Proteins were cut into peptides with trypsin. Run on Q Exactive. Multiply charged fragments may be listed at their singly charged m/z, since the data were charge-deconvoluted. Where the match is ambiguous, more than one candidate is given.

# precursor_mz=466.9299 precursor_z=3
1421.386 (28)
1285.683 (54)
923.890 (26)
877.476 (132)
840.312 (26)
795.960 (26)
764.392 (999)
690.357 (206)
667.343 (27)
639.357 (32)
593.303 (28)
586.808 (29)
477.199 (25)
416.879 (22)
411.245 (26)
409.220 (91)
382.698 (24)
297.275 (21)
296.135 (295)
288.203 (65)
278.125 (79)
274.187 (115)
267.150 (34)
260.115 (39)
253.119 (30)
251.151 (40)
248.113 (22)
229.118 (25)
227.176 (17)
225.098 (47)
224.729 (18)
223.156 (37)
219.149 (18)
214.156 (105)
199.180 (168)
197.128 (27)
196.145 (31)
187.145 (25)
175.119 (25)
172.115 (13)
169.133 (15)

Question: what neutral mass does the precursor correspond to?
Take the m/z, subtract 1.00728, multiply what remains by 3, and you get 1397.768 Da.

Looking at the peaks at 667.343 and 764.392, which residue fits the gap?
A gap of 97.049 fits proline (P), residue mass 97.053.

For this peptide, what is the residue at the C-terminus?
Residue: arginine (R).

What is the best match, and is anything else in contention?
LIASHLPSYELR (99%)

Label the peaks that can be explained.
ion	m/z
y1	175.119
y2	288.203
y5	667.343
y6	764.392
y6²⁺	382.698
y7	877.476
y10²⁺	586.808
y11	1285.683
b2	227.176
a2	199.180
int(HL-CO)	223.156
int(SH)	225.098
int(HL)	251.151
int(ASH-H2O)	278.125
int(ASH)	296.135
int(IASH)	409.220
int(PSYE)	477.199

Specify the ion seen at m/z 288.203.
m/z 288.203 is due to y2, that is, the last 2 residues (LR), charge 1+.

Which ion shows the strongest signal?
Peak at m/z 764.392, assigned y6: the last 6 residues (PSYELR), charge 1+.

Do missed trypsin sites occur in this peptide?
Count: 0.

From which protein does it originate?
Acetyl-CoA carboxylase 1 (ACACA, Q13085), residues 1085 to 1096; the same sequence is also encoded elsewhere (other genes: 1).